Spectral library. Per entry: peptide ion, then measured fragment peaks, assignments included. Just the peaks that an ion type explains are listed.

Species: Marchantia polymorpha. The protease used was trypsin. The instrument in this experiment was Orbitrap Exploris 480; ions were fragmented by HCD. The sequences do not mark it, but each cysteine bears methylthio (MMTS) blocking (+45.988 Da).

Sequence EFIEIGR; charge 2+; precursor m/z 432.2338
120.081:493 = immonium F
158.092:84 = y1-NH3
175.119:191 = y1
215.114:135 = y2-NH3
215.139:130 = int(IE-CO)
225.123:18 = int(IE-H2O)
232.140:387 = y2
243.134:153 = int(IE)
249.123:533 = a2
259.107:88 = b2-H2O
277.118:111 = b2
328.198:57 = y3-NH3
345.224:603 = y3
372.192:59 = b3-H2O
456.256:198 = y4-H2O
457.241:18 = y4-NH3
474.266:999 = y4
587.350:664 = y5
734.419:60 = y6
Est. probability: 99%

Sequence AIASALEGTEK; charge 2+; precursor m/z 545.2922
129.102:78 = y1-H2O
130.086:33 = y1-NH3
131.081:29 = int(AS-CO)
147.113:80 = y1
157.133:999 = a2
159.076:45 = int(AS)
185.128:412 = b2
212.103:66 = int(ASA-H2O)
230.114:28 = int(ASA)
256.165:60 = b3
258.144:39 = y2-H2O
276.155:47 = y2
325.187:37 = b4-H2O
343.197:31 = b4
377.202:47 = y3
416.212:35 = y4-H2O
434.224:166 = y4
563.266:130 = y5
676.350:135 = y6
747.388:155 = y7
834.420:251 = y8
887.444:84 = y9-H2O
905.456:531 = y9
Est. probability: 99%

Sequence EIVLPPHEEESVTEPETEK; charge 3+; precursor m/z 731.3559
129.102:56 = y1-H2O
147.112:58 = y1
185.164:60 = int(IV-CO)
213.159:49 = int(IV)
215.138:488 = a2
225.123:61 = b2-H2O
227.102:42 = int(EP)
235.118:55 = int(PH)
243.133:256 = b2
258.144:37 = y2-H2O
276.154:36 = y2
324.191:140 = b3-H2O
328.150:41 = int(TEP)
342.201:100 = b3
377.202:108 = y3
457.192:40 = int(TEPE)
603.297:400 = y5
719.299:60 = int(PPHEEE)
772.339:162 = y13++
820.867:138 = y14++
833.388:174 = y7
860.387:100 = y15-H2O++
869.392:999 = y15++
1019.489:44 = y9
1277.569:47 = y11
1406.607:70 = y12
1543.662:42 = y13
1640.722:57 = y14
Est. probability: 99%

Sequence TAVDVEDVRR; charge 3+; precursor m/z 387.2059
143.118:192 = int(AV-CO)
145.097:999 = a2
155.081:92 = b2-H2O
171.113:60 = int(AV)
173.092:414 = b2
175.119:486 = y1
187.107:231 = int(VD-CO)
215.103:144 = int(VD)
215.648:482 = y3++
273.161:158 = y4++
286.140:59 = int(AVD)
337.682:102 = y5++
430.288:77 = y3
444.729:587 = y7++
494.263:665 = y8++
528.286:94 = y4-NH3
529.782:279 = y9++
545.314:58 = y4
657.330:176 = y5-NH3
756.399:68 = y6-NH3
871.423:150 = y7-NH3
Est. probability: 99%

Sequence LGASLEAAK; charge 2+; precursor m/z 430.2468
129.102:154 = y1-H2O
130.086:110 = y1-NH3
131.081:242 = int(AS-CO)
143.118:297 = a2
147.113:185 = y1
159.076:96 = int(AS)
171.113:465 = b2
200.139:40 = y2-H2O
201.123:51 = y2-NH3
216.097:84 = int(GAS)
218.149:180 = y2
242.150:47 = b3
243.134:46 = int(LE)
289.187:272 = y3
311.171:97 = b4-H2O
330.165:80 = int(SLE)
400.218:53 = y4-H2O
401.203:61 = y4-NH3
418.227:155 = y4
531.312:86 = y5
618.345:287 = y6
689.382:304 = y7
746.402:999 = y8
Est. probability: 99%